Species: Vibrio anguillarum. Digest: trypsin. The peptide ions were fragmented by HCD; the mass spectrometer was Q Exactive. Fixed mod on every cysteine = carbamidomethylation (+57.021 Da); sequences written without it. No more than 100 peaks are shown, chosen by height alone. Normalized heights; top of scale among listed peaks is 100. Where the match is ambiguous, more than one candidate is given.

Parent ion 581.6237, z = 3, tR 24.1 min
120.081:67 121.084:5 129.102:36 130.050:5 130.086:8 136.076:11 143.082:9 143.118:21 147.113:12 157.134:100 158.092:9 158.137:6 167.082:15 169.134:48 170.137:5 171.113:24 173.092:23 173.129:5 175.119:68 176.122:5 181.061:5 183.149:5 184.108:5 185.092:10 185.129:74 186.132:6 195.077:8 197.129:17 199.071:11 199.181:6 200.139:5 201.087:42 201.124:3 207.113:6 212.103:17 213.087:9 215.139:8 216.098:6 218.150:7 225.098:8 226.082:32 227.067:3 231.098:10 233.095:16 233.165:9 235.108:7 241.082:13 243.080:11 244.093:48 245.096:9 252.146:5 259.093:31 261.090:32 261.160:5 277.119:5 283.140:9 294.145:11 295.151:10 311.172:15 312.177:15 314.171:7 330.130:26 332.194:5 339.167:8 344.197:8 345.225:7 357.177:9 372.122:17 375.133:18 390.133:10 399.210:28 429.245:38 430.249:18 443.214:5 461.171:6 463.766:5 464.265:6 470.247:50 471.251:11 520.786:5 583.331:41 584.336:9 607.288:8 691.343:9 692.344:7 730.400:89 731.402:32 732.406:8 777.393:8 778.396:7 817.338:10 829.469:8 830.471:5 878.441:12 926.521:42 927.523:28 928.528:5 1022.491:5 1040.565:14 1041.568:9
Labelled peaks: 175.119 [y1]; 312.177 [y2]; 399.210 [y3]; 470.247 [y4]; 583.331 [y5]; 730.400 [y6]; 829.469 [y7]; 926.521 [y8]; 463.766 [y8++]; 1040.565 [y9]; 520.786 [y9++]; 185.129 [b2]; 314.171 [b3]; 443.214 [b4]; 817.338 [b7]; 158.092 [y1-NH3]; 157.134 [a2]; 169.134 [internal PV-CO]; 173.092 [internal AE-CO]; 184.108 [internal NP-CO]; 197.129 [internal PV]; 201.087 [internal AE]; 212.103 [internal NP]; 225.098 [internal SH]; 231.098 [internal EE-CO]; 233.095 [internal EM-CO]; 233.165 [internal FL-CO]; 241.082 [internal EE-H2O]; 243.080 [internal EM-H2O]; 259.093 [internal EE]; 261.090 [internal EM]; 261.160 [internal FL]; 311.172 [internal NPV]; 330.130 [internal AEE]; 344.197 [internal PVF]; 372.122 [internal EEM-H2O]; 375.133 [internal MEN]; 390.133 [internal EEM]; 461.171 [internal AEEM]; 120.081 [immonium F]; 121.084 [immonium F isotope]; 158.137 [a2 isotope]; 170.137 [internal PV-CO isotope]; 176.122 [y1 isotope]; 186.132 [b2 isotope]; 471.251 [y4 isotope]; 584.336 [y5 isotope]; 731.402 [y6 isotope]; 732.406 [y6 2nd isotope]; 830.471 [y7 isotope]; 927.523 [y8 isotope]; 928.528 [y8 2nd isotope]; 1041.568 [y9 isotope]
Suggested sequence: IAEEMENPVFLASHR
Reliability: confident
Mods: none
Molecular formula: C76H119N21O24S
Error: +2.0 ppm
Share of listed intensity explained: 69%
Cleavages seen: 12 of 14
Looks chimeric with: ENLIFDPNAK [z=2] - 147.113 [y1]; 218.150 [y2]; 244.093 [b2]; 332.194 [y3]; 357.177 [b3]; 429.245 [y4]; 691.343 [y6]